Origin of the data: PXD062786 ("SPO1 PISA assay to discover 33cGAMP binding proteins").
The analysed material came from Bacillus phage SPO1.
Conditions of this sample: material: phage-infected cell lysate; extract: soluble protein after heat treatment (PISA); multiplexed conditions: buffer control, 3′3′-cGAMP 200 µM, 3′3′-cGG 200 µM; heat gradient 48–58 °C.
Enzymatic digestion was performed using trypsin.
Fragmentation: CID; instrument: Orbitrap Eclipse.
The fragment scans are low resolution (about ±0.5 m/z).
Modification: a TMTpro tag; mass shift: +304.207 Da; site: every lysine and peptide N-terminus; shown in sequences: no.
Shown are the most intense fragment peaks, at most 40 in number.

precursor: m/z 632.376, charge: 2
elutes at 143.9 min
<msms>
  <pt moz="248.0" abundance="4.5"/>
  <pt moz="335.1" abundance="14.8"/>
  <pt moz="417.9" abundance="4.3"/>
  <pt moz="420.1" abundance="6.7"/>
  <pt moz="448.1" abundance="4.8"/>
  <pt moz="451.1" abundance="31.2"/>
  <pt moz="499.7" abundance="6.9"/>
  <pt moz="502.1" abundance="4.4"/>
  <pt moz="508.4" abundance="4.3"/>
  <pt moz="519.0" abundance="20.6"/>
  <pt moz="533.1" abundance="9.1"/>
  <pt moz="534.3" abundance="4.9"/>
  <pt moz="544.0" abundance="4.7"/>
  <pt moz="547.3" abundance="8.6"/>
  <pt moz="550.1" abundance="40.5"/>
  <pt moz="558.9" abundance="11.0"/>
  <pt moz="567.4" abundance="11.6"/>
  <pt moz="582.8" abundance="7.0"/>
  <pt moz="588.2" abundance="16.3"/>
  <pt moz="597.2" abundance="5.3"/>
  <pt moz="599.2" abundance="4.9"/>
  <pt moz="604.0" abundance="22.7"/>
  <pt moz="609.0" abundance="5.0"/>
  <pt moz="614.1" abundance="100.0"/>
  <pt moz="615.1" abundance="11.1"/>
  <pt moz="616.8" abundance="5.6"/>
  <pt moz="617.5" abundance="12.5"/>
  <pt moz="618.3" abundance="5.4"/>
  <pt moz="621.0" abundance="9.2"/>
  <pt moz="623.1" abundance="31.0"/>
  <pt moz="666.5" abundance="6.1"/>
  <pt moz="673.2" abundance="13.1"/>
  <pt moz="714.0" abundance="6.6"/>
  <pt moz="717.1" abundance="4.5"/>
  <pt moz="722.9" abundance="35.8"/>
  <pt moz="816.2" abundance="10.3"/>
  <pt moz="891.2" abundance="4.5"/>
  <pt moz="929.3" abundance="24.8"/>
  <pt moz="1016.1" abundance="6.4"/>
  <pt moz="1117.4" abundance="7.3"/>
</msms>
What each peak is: 623.1 = parent-H2O++; 929.3 = b6; 604.0 = b3; 335.1 = y3; 816.2 = b5; 533.1 = b2; 547.3 = y5; 1117.4 = b8; 714.0 = y7-NH3; 448.1 = y4; 248.0 = y2; 717.1 = b4; 417.9 = b1
Best match: IDAIVISTQ
Estimated confidence: 99%
Mods: only the fixed ones
Molecular formula: C50[13C]7H99N11[15N]2O18
Theoretical neutral mass: 1262.7407 Da
Matched intensity: 28%
Backbone bonds with an ion: 8 of 8
Neutral mass: 1262.737 Da
Termini: one end was not made by the enzyme